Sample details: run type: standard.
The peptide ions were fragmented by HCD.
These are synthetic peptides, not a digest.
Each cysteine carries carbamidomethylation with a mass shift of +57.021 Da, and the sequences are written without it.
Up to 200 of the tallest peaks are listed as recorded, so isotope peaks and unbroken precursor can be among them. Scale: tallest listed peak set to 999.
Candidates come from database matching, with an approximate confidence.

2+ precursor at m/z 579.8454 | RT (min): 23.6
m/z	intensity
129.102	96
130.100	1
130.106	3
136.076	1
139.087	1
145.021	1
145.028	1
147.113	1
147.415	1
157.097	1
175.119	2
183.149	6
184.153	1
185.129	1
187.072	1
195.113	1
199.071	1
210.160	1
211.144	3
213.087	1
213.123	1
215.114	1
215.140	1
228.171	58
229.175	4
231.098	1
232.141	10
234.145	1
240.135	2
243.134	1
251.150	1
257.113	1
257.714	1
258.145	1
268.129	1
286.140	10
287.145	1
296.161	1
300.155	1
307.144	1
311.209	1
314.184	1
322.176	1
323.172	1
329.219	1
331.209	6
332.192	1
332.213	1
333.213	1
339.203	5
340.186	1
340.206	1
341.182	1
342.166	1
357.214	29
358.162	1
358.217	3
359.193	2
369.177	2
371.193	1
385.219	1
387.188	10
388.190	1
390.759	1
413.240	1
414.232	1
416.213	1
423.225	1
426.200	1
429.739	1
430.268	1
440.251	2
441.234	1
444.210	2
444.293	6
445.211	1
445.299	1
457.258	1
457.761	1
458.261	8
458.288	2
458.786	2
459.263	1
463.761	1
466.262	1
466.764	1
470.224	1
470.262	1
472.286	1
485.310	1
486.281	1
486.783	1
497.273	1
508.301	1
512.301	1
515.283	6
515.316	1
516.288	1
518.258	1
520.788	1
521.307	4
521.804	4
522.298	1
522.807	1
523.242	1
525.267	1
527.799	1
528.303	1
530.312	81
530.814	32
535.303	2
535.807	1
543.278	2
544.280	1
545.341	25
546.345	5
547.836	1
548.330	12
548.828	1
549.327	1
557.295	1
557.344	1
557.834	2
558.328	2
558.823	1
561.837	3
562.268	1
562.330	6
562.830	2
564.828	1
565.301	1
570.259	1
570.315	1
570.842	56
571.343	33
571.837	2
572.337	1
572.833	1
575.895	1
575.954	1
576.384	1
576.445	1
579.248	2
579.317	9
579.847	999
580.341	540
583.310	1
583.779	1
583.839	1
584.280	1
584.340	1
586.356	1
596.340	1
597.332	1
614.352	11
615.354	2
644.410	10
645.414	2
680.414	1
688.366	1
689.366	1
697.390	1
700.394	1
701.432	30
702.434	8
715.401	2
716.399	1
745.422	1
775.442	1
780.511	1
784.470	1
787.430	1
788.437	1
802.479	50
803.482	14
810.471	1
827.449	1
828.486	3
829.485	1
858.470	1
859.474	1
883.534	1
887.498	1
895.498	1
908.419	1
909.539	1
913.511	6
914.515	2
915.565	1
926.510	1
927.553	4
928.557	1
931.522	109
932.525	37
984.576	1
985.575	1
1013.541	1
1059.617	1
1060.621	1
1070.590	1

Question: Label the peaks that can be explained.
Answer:
ion	m/z
y1	175.119
y2	232.141
y3	331.209
y4	444.293
y5	545.341
y6	644.410
y7	701.432
y8	802.479
y9	931.522
y9^2	466.262
y10	1059.617
y10^2	530.312
b2	228.171
b3	357.214
b4	458.261
b5	515.283
b5^2	258.145
b6	614.352
b7	715.401
b8	828.486
b9	927.553
b10	984.576
y2-NH3	215.114
y3-NH3	314.184
y8-H2O	784.470
y9-H2O	913.511
y9-H2O^2	457.258
y10-H2O^2	521.307
b2-H2O	210.160
b2-NH3	211.144
b3-H2O	339.203
b3-NH3	340.186
b4-H2O	440.251
b4-NH3	441.234
b5-H2O	497.273
b6-H2O	596.340
b7-H2O	697.390
b8-H2O	810.471
b9-H2O	909.539
a3	329.219
a4	430.268
a6	586.356
p-H2O^2	570.842
p^2	579.847
internal GV-CO	129.102
internal GV	157.097
internal ET-H2O	213.087
internal TL	215.140
internal ET	231.098
internal KET-H2O	341.182
internal KET	359.193
internal ETGV	387.188
internal KETG	416.213
internal GV-CO 13C	130.106
b2 13C	229.175
y3 13C	332.213
b3-H2O 13C	340.206
b3 13C	358.217
internal ETGV 13C	388.190
y4 13C	445.299
y9-H2O^2 13C	457.761
b4 13C	459.263
y9^2 13C	466.764
b5 13C	516.288
y10-H2O^2 13C	521.804
y10^2 13C	530.814
y5 13C	546.345
p-H2O^2 13C	571.343
b6 13C	615.354
y6 13C	645.414
y7 13C	702.434
b7 13C	716.399
y8 13C	803.482
b8 13C	829.485
y9-H2O 13C	914.515
b9 13C	928.557
y9 13C	932.525
b10 13C	985.575
y10 13C	1060.621

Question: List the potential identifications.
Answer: {"VKETGVTLVGR": "firm, 99%"}